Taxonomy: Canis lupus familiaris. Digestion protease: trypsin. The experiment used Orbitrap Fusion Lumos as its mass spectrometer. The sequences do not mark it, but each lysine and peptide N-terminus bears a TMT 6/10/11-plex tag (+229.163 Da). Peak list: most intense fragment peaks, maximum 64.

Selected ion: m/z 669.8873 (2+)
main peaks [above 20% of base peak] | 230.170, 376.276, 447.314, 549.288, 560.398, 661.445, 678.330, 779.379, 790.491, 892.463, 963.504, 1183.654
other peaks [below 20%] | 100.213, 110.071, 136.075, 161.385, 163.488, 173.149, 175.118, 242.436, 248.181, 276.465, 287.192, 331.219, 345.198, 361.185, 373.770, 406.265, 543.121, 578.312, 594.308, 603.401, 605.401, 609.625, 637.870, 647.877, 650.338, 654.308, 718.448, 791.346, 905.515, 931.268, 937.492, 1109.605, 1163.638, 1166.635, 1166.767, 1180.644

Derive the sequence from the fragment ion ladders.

Precursor: m/z 669.8873; charge: 2+; neutral mass: 1337.760 Da.

From a start of water plus a proton (19.018), the y ions read from the C-terminal end:
y1 376.276: +357.258 = K(+229.16)
y2 447.314: +71.038 = A
y3 560.398: +113.084 = L/I
y4 661.445: +101.047 = T
y5 790.491: +129.046 = E
y6 905.515: +115.024 = D
Remaining mass between the last y ion and MH+: 433.25 = perhaps F + G, after taking off the terminal +229.16 (order unknown)

Beginning at a proton (1.007), read the b ions from the N-terminus:
b1 287.192: +286.185 = G with the terminal +229.16
b3 549.288: +262.096 = perhaps D + F, or M + M (order unknown)
b4 678.330: +129.042 = E
b5 779.379: +101.049 = T
b6 892.463: +113.084 = L/I
b7 963.504: +71.041 = A
Delta mass, final b ion to full peptide (MH+ minus water): 357.25 = K(+229.16)

Across the two ladders, b 287.192 to the complement of y 905.515: 147.07 = F

The spectrum matches GFDETLAK, whose calculated mass is 1337.760 Da. Telling L from I takes more than these masses.

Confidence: 99%
Peak identities: 376.276 = y1, 447.314 = y2, 560.398 = y3, 661.445 = y4, 790.491 = y5, 905.515 = y6, 287.192 = b1, 549.288 = b3, 678.330 = b4, 779.379 = b5, 892.463 = b6, 963.504 = b7, 406.265 = a2, 650.338 = a4, 230.170 = cleaved tag